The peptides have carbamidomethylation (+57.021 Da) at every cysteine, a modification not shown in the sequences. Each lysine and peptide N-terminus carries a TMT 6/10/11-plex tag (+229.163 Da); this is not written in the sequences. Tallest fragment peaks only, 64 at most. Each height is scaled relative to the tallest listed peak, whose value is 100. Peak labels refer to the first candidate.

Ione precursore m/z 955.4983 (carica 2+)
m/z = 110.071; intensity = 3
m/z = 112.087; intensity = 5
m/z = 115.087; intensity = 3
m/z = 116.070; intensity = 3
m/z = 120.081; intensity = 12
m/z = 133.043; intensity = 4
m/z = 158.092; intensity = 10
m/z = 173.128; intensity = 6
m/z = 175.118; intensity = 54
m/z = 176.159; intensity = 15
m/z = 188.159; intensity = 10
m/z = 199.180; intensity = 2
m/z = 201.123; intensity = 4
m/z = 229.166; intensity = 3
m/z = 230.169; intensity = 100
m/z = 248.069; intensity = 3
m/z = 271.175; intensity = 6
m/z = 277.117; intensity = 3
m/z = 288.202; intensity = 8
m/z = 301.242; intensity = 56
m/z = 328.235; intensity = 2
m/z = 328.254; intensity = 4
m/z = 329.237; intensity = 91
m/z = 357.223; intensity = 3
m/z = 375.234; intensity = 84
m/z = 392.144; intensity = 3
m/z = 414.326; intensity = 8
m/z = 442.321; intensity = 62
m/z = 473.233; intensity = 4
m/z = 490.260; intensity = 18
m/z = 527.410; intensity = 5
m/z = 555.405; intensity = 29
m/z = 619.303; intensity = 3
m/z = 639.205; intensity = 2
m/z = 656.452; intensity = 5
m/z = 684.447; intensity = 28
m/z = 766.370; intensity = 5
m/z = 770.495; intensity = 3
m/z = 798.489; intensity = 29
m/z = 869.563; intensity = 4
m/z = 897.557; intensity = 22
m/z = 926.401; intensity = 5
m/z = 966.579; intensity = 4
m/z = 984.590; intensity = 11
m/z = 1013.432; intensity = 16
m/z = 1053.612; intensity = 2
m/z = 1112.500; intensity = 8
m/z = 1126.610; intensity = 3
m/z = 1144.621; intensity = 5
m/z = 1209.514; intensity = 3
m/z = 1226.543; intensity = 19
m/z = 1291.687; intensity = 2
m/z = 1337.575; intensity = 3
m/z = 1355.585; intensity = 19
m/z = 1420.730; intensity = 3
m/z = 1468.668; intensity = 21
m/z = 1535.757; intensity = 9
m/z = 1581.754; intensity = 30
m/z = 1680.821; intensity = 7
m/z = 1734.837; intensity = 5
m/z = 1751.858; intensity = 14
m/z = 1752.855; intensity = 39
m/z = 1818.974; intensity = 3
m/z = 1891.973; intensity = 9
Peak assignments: 175.118 (y1 +R) | 288.202 (y2 +L) | 375.234 (y3 +S) | 490.260 (y4 +D) | 619.303 (y5 +E) | 766.370 (y6 +F) | 926.401 (y7 +C) | 1013.432 (y8 +S) | 1112.500 (y9 +V) | 1226.543 (y10 +N) | 1355.585 (y11 +E) | 1468.668 (y12 +L) | 1581.754 (y13 +L) | 329.237 (b1 +V) | 442.321 (b2 +L) | 555.405 (b3 +L) | 684.447 (b4 +E) | 798.489 (b5 +N) | 897.557 (b6 +V) | 984.590 (b7 +S) | 1144.621 (b8 +C) | 1291.687 (b9 +F) | 1420.730 (b10 +E) | 1535.757 (b11 +D) | 158.092 (y1-NH3) | 271.175 (y2-NH3) | 357.223 (y3-H2O) | 473.233 (y4-NH3) | 1209.514 (y10-NH3) | 1337.575 (y11-H2O) | 966.579 (b7-H2O) | 1126.610 (b8-H2O) | 301.242 (a1) | 414.326 (a2) | 527.410 (a3) | 656.452 (a4) | 770.495 (a5) | 869.563 (a6) | 173.128 (int(SL-CO)) | 201.123 (int(SL)) | 248.069 (int(SC)) | 277.117 (int(FE)) | 392.144 (int(FED)) | 112.087 (Imm-R-NH3) | 120.081 (Imm-F) | 133.043 (Imm-C(cam)) | 230.169 (tag ion)
What it could be:
  VLLENVSCFEDSLR (confidence 99%)
Modifications: only the fixed ones
Molecular formula: C80[13C]4H137N20[15N]O27S
Theoretical neutral mass: 1908.9818 Da
Mass error: +0.1 ppm
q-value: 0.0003
Organism: Nematostella vectensis
Order not shown by the fragments: none

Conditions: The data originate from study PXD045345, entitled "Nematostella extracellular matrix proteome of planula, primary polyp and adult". The sample was sourced from Nematostella vectensis. Sample details: material: decellularized mesoglea (extracellular matrix). Enzymatic digestion was performed using trypsin. The experiment used Q Exactive as its mass spectrometer.